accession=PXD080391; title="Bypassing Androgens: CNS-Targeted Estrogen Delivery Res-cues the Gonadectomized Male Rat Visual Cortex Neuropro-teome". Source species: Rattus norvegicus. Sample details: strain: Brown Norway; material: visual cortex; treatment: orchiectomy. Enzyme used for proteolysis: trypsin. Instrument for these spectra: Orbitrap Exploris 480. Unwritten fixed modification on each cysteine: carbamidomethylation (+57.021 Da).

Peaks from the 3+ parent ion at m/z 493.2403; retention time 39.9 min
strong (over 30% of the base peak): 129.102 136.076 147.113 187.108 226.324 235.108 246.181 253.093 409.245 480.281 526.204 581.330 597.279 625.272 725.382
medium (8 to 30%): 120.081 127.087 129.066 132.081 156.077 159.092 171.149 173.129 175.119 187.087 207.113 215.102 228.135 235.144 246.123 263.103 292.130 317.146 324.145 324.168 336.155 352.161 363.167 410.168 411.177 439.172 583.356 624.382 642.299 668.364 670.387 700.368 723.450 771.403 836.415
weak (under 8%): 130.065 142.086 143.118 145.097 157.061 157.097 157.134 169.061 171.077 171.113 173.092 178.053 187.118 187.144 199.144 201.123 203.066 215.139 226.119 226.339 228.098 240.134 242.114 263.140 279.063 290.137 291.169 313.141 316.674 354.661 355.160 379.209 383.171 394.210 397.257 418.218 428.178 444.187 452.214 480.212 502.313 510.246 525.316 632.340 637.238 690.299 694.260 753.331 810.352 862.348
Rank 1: SWHDVQGSTAYVK 99%
Calculated mass: 1476.6997 Da | Mass error: -0.5 ppm | Share of listed intensity explained: 46% | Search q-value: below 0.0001 | Neutral mass: 1476.699 Da | Stretches of unproven order: S1-H3
Peak annotations: [(129.102, "y1-H2O"), (136.076, "Imm-Y"), (147.113, "y1"), (159.092, "Imm-W"), (246.123, "a2"), (246.181, "y2"), (291.169, "y5++"), (313.141, "b5++"), (317.146, "internal GSTA"), (336.155, "internal TAY"), (352.161, "internal HDV"), (409.245, "y3"), (411.177, "b3"), (418.218, "y8-H2O++"), (439.172, "internal WHD"), (480.281, "y4"), (526.204, "b4"), (581.330, "y5"), (597.279, "a5"), (625.272, "b5"), (668.364, "y6"), (725.382, "y7"), (753.331, "b6"), (810.352, "b7"), (836.415, "y8-NH3")]